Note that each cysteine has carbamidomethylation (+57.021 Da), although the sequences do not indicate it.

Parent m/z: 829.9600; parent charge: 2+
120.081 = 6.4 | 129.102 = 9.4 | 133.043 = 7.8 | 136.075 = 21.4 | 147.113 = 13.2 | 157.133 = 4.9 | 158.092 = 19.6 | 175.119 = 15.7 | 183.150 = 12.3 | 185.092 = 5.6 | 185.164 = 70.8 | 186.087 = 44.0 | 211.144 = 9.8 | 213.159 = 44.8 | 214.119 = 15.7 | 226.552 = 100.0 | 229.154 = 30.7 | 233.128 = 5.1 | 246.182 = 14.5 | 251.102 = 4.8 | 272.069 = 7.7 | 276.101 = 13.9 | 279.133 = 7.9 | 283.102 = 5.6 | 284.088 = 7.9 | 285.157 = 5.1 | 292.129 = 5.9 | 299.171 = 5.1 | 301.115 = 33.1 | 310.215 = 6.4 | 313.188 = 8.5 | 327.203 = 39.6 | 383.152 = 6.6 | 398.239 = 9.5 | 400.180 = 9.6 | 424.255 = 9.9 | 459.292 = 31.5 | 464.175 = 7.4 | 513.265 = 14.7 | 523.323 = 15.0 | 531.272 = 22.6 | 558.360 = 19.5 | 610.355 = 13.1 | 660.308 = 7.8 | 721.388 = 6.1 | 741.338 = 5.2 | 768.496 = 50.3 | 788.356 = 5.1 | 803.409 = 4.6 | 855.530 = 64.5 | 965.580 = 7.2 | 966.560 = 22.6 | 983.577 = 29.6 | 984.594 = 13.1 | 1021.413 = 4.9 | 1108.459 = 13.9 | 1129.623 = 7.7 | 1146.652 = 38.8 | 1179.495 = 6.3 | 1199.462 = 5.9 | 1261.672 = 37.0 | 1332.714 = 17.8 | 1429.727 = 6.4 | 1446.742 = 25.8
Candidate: IVNADYQSPIVNVVK 99%
PTMs: none | Calculated monoisotopic mass: 1657.9039 Da | Error: +0.9 ppm | Bond coverage: 10 of 14 | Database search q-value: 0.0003 | Protein: PDZ domain-containing protein (CBS1_03955, A0ABX5QR70) | Position in protein: 25-39 | Neutral mass: 1657.905 Da
Peak identities:
* 129.102 = y1-H2O+
* 136.075 = immonium Y
* 147.113 = y1+
* 158.092 = internal NA-CO
* 183.150 = internal PI-CO
* 185.092 = internal SP
* 185.164 = a2+
* 186.087 = internal NA
* 211.144 = internal PI
* 213.159 = b2+
* 214.119 = internal VN
* 229.154 = y2-NH3+
* 246.182 = y2+
* 285.157 = internal VNA
* 292.129 = internal YQ
* 301.115 = internal NAD
* 313.188 = internal VNV
* 327.203 = b3+
* 398.239 = b4+
* 400.180 = internal VNAD
* 424.255 = internal PIVN
* 459.292 = y4+
* 464.175 = internal NADY
* 513.265 = b5+
* 523.323 = internal PIVNV
* 558.360 = y5+
* 768.496 = y7+
* 855.530 = y8+
* 965.580 = y9-H2O+
* 966.560 = y9-NH3+
* 1129.623 = y10-NH3+
* 1146.652 = y10+
* 1261.672 = y11+
* 1332.714 = y12+
* 1429.727 = y13-NH3+

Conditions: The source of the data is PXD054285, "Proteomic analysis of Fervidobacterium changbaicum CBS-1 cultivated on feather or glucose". Sampled organism(s): Fervidobacterium changbaicum. Sample conditions: strain: CBS-1; genome: CP026721. Proteins were proteolysed with trypsin. Acquisition instrument: Orbitrap Exploris 480.